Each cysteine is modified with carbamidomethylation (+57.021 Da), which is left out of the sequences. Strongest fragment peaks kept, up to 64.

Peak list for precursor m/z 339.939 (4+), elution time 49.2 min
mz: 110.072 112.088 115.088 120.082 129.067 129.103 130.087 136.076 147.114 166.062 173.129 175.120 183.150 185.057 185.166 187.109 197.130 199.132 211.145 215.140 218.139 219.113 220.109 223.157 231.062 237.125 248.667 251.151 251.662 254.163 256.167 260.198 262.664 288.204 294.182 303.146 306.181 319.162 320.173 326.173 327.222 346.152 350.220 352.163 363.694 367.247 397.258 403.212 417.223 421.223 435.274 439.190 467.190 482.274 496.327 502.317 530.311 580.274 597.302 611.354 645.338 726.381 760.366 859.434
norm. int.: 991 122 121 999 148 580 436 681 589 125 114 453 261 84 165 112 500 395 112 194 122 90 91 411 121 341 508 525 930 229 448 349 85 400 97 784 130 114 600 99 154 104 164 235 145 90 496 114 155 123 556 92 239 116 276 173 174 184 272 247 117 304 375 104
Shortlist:
- TYRPLN(+0.98)DVHIK (99%)
Modifications: deamidation on N6
Formula: C61H97N17O18
Theoretical neutral mass: 1355.7197 Da
Intensity explained: 44%
Protein's organism: Homo sapiens
Order taken from the database: T1-R3, P4-L5
Peak annotations: {"110.072": "immonium H", "112.088": "immonium R-NH3", "129.103": "y1-H2O", "130.087": "y1-NH3", "136.076": "immonium Y", "147.114": "y1", "199.132": "y3²⁺", "237.125": "a2", "248.667": "y4²⁺", "260.198": "y2", "306.181": "y5²⁺", "326.173": "int. PLN(+0.98)", "350.220": "int. VHI", "352.163": "int. DVH", "363.694": "y6²⁺", "367.247": "int. RPL", "397.258": "y3", "403.212": "b3-H2O", "421.223": "b3", "467.190": "int. N(+0.98)DVH", "482.274": "int. RPLN(+0.98)", "496.327": "y4", "530.311": "int. YRPL", "597.302": "b10-NH3²⁺", "611.354": "y5", "726.381": "y6"}

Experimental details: Sample species: Homo sapiens. Recorded for this sample: method: Q Exactive, LC-MS/MS. The peptides result from digestion with trypsin. Spectra were acquired by HCD fragmentation.